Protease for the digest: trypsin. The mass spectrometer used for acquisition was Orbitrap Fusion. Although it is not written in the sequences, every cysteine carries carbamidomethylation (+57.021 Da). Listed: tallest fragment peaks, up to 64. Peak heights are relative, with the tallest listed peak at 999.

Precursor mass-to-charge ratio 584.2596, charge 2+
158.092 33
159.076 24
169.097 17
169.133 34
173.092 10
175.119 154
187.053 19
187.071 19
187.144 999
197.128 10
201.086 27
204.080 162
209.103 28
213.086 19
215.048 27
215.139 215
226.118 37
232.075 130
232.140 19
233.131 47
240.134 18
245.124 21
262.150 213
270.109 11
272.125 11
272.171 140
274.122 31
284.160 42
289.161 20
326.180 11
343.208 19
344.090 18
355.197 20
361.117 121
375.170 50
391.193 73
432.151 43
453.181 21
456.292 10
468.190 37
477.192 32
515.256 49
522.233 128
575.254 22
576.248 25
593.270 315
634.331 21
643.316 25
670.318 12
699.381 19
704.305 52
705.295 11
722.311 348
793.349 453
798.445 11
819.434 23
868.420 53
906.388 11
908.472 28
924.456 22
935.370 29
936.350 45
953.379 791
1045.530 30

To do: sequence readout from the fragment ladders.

With a charge of 2+, the precursor at m/z 584.2596 amounts to 1166.505 Da as a neutral molecule.

Starting from water plus a proton (19.018), the y series reads from the C-terminus:
y1 175.119: +156.101 = R
y2 262.150: +87.031 = S
y3 391.193: +129.043 = E
y4 522.233: +131.040 = M
y5 593.270: +71.037 = A
y6 722.311: +129.041 = E
y7 793.349: +71.038 = A
y8 953.379: +160.030 = C(+57.02)
Gap from the last y ion to MH+: 214.13 = a mass that would fit L/I + T

Reading from the N-terminal end, the b series starts at a proton (1.007):
b2 215.139: +214.132 = a mass that would fit L/I + T
b3 375.170: +160.031 = C(+57.02)

What the steps support is [gap 214.132]CAEAMESR; they leave the rest open.

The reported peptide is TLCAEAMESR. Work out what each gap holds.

214.132: TL, 214.132 by calculation
The whole peptide comes to 1166.506 Da, against 1166.505 measured.

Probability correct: 0.99
Fragment assignments:
ion	m/z
y1	175.119
y2	262.150
y3	391.193
y4	522.233
y5	593.270
y6	722.311
y7	793.349
y8	953.379
y8(2+)	477.192
b2	215.139
b3	375.170
y1-NH3	158.092
y2-NH3	245.124
y5-NH3	576.248
y6-H2O	704.305
y8-H2O	935.370
y8-NH3	936.350
y8-H2O(2+)	468.190
b2-H2O	197.128
a2	187.144
int(AE-CO)	173.092
int(AE)	201.086
int(CA-CO)	204.080
int(CA)	232.075
int(AEA)	272.125
int(LC)	274.122
int(CAE)	361.117
int(CAEA)	432.151
Further peaks fit a co-eluting peptide: GPDTVIAAPDGR/2 at m/z 584.80, with y2 232.140, b3 270.109, y5 515.256, y7 699.381, y8 798.445